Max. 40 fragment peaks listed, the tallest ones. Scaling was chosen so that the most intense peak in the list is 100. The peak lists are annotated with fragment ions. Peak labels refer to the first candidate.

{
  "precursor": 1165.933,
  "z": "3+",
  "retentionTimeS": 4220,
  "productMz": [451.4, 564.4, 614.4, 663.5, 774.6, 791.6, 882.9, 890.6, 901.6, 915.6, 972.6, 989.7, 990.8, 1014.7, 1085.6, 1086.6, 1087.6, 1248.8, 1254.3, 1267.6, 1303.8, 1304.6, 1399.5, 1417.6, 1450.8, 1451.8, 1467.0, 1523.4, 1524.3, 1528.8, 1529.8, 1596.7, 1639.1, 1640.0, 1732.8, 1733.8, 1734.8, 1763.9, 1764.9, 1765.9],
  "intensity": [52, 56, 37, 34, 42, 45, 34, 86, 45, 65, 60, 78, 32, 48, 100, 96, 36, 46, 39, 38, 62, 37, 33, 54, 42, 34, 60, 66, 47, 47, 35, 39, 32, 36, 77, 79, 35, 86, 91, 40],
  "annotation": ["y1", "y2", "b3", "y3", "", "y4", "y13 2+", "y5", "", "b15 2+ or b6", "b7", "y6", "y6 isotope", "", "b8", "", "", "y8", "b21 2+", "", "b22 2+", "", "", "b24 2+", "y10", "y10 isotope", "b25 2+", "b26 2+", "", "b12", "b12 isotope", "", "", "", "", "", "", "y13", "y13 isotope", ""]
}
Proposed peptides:
* [+304.2054]-GHDSTLGLSLNEGM[+15.9949]PSESDC[+57.0215]VVVQVLK[+304.2054]	99%
Calculated monoisotopic mass: 3494.7846 Da | Bond coverage: 13 of 26 | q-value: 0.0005 | Precursor neutral mass: 3494.777 Da

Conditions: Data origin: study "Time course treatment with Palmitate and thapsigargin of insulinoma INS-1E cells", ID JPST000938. The sample derives from Rattus rattus. Sample details: material: INS-1E insulinoma cells; strain: INS-1E. The peptides come from proteins digested with trypsin. The mass spectrometer used was LTQ Orbitrap Velos, with CID as the fragmentation method. The fragment scans are low resolution (about ±0.5 m/z).